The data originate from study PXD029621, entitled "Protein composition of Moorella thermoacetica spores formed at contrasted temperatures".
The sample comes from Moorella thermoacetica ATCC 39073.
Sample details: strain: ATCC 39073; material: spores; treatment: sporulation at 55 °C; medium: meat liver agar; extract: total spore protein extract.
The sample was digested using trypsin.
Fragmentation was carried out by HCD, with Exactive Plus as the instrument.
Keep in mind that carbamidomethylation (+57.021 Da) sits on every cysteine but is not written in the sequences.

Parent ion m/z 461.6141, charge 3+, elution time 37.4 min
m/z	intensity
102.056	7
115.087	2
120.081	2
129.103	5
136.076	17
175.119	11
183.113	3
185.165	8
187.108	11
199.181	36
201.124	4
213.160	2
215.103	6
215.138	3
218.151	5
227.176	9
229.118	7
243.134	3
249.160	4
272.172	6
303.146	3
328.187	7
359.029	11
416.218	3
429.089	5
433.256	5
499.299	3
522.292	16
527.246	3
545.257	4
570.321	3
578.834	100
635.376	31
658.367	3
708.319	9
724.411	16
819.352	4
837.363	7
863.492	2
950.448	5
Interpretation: IILYRPQPQVR (confidence 99%)
Monoisotopic mass: 1381.8194 Da
Precursor mass error: +0.8 ppm
Explained intensity: 64%
Bond coverage: 6 of 10
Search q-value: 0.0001
Precursor neutral mass: 1381.820 Da
Stretches of unproven order: Y4-R5, P6-Q7, P8-V10
What each peak is:
ion	m/z
y9^2	578.83
a2	199.18
y10^2	635.38
immonium Y	136.08
y6	724.41
y8^2	522.29
y1	175.12
b2	227.18
internal LYR	433.26
y4	499.30
y9-NH3^2	570.32
y7-NH3	863.49